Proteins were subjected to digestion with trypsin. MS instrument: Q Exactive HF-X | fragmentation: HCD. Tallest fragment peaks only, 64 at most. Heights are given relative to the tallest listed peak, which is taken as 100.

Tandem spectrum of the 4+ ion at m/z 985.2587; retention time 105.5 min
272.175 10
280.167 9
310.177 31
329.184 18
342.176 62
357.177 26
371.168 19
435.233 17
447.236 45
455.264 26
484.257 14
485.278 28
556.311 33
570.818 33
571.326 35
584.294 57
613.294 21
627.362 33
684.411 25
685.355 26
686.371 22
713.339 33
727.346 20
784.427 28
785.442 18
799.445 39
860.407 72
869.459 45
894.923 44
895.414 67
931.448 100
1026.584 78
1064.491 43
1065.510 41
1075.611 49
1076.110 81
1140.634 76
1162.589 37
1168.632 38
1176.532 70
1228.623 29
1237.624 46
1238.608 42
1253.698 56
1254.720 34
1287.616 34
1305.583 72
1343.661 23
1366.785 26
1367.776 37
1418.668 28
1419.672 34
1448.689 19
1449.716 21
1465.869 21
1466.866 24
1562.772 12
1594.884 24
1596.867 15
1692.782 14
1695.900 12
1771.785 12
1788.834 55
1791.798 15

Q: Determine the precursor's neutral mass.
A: The expression (m/z − 1.00728) × 4 evaluates to 3937.006 Da.

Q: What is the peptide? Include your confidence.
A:
#1 NINITKDLLDLLVEAKQEVPSWLENMAFEHHYK [99%]

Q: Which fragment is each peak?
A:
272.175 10 n/a
280.167 9 n/a
310.177 31 y2+
329.184 18 internal NIT
342.176 62 b3+
357.177 26 y5++
371.168 19 n/a
435.233 17 n/a
447.236 45 y3+
455.264 26 b4+
484.257 14 internal PSWL
485.278 28 internal KQEV
556.311 33 b5+
570.818 33 b10++
571.326 35 b10++ 13C
584.294 57 y4+
613.294 21 n/a
627.362 33 b11++
684.411 25 b6+
685.355 26 n/a
686.371 22 n/a
713.339 33 y5+
727.346 20 internal PSWLEN
784.427 28 n/a
785.442 18 n/a
799.445 39 b7+
860.407 72 y6+
869.459 45 n/a
894.923 44 y14++
895.414 67 n/a
931.448 100 y7+
1026.584 78 n/a
1064.491 43 y17-NH3++
1065.510 41 n/a
1075.611 49 b19++
1076.110 81 b19++ 13C
1140.634 76 b10+
1162.589 37 n/a
1168.632 38 n/a
1176.532 70 y9+
1228.623 29 n/a
1237.624 46 y31+++
1238.608 42 n/a
1253.698 56 b11+
1254.720 34 n/a
1287.616 34 n/a
1305.583 72 y10+
1343.661 23 n/a
1366.785 26 b12+
1367.776 37 n/a
1418.668 28 y11+
1419.672 34 y11+ 13C
1448.689 19 y24-NH3++
1449.716 21 n/a
1465.869 21 b13+
1466.866 24 b13+ 13C
1562.772 12 n/a
1594.884 24 b14+
1596.867 15 n/a
1692.782 14 n/a
1695.900 12 n/a
1771.785 12 y14-NH3+
1788.834 55 y14+
1791.798 15 n/a

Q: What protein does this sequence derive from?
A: Putative ATP-dependent RNA helicase Pl10 (D1Pas1, P16381), residues 548 to 580; number of other genes with the same peptide: 1.